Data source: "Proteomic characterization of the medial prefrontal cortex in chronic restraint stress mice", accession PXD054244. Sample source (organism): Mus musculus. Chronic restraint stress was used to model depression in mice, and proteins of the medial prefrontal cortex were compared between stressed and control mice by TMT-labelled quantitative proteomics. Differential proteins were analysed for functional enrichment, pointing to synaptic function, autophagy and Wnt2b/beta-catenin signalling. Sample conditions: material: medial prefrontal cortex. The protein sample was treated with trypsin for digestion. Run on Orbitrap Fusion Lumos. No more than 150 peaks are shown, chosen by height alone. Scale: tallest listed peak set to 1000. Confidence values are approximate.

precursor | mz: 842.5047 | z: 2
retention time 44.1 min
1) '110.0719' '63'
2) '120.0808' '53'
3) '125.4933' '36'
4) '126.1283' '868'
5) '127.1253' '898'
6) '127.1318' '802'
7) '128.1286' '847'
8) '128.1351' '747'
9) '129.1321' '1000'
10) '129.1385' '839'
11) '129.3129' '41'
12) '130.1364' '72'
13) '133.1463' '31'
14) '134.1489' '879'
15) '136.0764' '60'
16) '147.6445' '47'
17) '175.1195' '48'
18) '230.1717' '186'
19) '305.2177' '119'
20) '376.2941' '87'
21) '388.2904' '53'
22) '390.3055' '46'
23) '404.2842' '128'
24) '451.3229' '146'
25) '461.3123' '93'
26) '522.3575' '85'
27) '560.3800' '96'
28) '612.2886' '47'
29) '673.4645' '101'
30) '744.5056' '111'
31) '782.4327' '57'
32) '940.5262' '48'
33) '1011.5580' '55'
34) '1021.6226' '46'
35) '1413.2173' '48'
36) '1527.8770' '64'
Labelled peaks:
451.3229 y1
522.3575 y2
782.4327 y4
940.5262 y6
1011.5580 y7
404.2842 b1
461.3123 b2
560.3800 b3
673.4645 b4
744.5056 b5
376.2941 a1
305.2177 whole tag
126.1283 reporter ion
127.1253 reporter ion
127.1318 reporter ion
128.1286 reporter ion
128.1351 reporter ion
129.1321 reporter ion
129.1385 reporter ion
130.1364 reporter ion
133.1463 reporter ion
134.1489 reporter ion
Call: [+304.2071]-VGVLAASMEAK[+304.2071] (very strong)
PTMs: a TMTpro tag on the N-terminus and a TMTpro tag on K11; Theoretical neutral mass: 1682.9886 Da; Share of listed intensity explained: 91%; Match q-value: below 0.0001; Protein: LIM domain and actin-binding protein 1 (Lima1, Q9ERG0); Taxon: Mus musculus; Neutral mass: 1682.995 Da; Residues whose order the peaks leave open: A6-S7, M8-E9